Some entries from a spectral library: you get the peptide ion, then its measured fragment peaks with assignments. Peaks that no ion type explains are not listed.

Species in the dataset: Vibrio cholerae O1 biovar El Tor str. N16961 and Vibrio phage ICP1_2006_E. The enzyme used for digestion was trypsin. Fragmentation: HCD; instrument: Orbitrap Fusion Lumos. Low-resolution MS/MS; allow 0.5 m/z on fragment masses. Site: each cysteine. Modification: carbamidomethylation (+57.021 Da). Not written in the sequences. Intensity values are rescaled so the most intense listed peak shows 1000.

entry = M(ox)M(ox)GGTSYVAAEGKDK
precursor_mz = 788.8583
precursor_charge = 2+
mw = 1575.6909
mass/charge, INTENSITY, label
129.08, 1000, y1-H2O
136.07, 206, immonium Y
262.07, 294, y2
295.16, 239, b2
372.11, 144, y3-H2O
373.19, 177, y3-NH3
408.96, 144, b4
447.09, 564, y4
597.04, 139, b6
647.08, 256, y6
718.29, 326, y7
1067.28, 160, y10
Match confidence: high

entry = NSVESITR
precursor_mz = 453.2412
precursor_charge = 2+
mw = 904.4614
mass/charge, INTENSITY, label
156.99, 333, y1-H2O
174.12, 471, a2
175.07, 631, y1
184.06, 232, b2-H2O
202.00, 221, b2
239.08, 470, y4 2+
259.10, 504, y2-NH3
276.14, 212, y2
283.09, 166, b3-H2O
301.07, 93, b3
389.15, 143, y3
476.15, 706, y4
477.09, 152, y4 M+1
605.23, 1000, y5
606.23, 241, y5 M+1
704.30, 435, y6
705.29, 133, y6 M+1
791.31, 103, y7
Match confidence: high

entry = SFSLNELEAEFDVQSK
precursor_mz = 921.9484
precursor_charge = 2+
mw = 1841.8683
mass/charge, INTENSITY, label
207.04, 1000, a2
216.00, 265, y2-H2O
234.12, 393, y2
235.04, 532, b2
304.13, 611, b3-H2O
322.05, 427, b3
344.12, 292, y3-H2O
345.10, 449, y3-NH3
362.11, 374, y3
417.15, 143, b4-H2O
443.16, 119, y4-H2O
444.16, 190, y4-NH3
461.09, 364, y4
532.12, 232, b5-NH3
576.19, 289, y5
577.18, 119, y5 M+1
661.19, 186, b6-NH3
723.28, 378, y6
724.35, 122, y6 M+1
852.23, 162, y7
1052.31, 198, y9
1165.44, 138, y10
Match confidence: high

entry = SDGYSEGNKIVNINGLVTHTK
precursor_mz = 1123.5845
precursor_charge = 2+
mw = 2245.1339
mass/charge, INTENSITY, label
248.22, 320, y2
260.04, 624, b3
367.18, 900, y3-H2O
385.10, 647, y3
395.07, 791, a4
423.01, 379, b4
468.07, 663, y4-H2O
486.12, 1000, y4
568.19, 296, y5-NH3
585.32, 619, y5
755.33, 394, y7
869.36, 401, y8
910.23, 408, a9
938.16, 606, b9
1051.33, 490, b10
1096.67, 411, y10
1097.65, 333, y10 M+1
1844.75, 312, b18-NH3
Match confidence: high